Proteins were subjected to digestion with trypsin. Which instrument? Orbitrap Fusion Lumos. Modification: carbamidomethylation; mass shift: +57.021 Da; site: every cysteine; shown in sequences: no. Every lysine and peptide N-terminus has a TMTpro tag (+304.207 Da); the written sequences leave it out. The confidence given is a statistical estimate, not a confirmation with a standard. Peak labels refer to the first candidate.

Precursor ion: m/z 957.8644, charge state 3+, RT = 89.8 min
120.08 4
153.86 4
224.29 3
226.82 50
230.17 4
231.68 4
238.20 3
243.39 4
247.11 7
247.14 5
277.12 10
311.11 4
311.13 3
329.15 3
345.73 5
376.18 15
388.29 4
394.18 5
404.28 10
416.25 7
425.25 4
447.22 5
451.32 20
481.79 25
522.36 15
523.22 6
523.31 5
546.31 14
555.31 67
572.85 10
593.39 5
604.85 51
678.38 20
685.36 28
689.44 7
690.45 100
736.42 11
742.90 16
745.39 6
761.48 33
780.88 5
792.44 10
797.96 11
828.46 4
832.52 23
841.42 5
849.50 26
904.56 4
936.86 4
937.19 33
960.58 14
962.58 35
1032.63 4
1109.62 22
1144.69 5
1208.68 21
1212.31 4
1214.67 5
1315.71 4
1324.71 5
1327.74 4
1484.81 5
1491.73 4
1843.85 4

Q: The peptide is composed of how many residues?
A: The peptide is 24 residues long.

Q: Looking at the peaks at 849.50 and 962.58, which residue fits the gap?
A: A difference of 113.08 is observed; it matches leucine or isoleucine (L/I), residue mass 113.08.

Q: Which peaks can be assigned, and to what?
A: {"120.08": "imm(F)", "247.11": "internal M[Oxidation]V", "247.14": "internal VF", "277.12": "internal FE", "329.15": "internal AGEA", "345.73": "y4^2", "376.18": "internal VFE", "394.18": "internal M[Oxidation]VF", "404.28": "b1", "447.22": "internal FEVA", "451.32": "y1", "522.36": "y2", "523.22": "internal M[Oxidation]VFE", "593.39": "y3", "690.45": "y4", "736.42": "b5", "761.48": "y5", "832.52": "y6", "849.50": "b6", "960.58": "y8", "962.58": "b7", "1109.62": "b8", "1144.69": "b9-64", "1208.68": "b9", "1484.81": "b11"}

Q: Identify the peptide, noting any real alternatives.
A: VSTGSLIM[Oxidation]VFEVAGEAGAAAPAAK
Probability: 99%

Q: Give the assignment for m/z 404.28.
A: The peak at m/z 404.28 belongs to b1, i.e. the first residue (V), charge 1+.

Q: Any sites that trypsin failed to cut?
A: None present.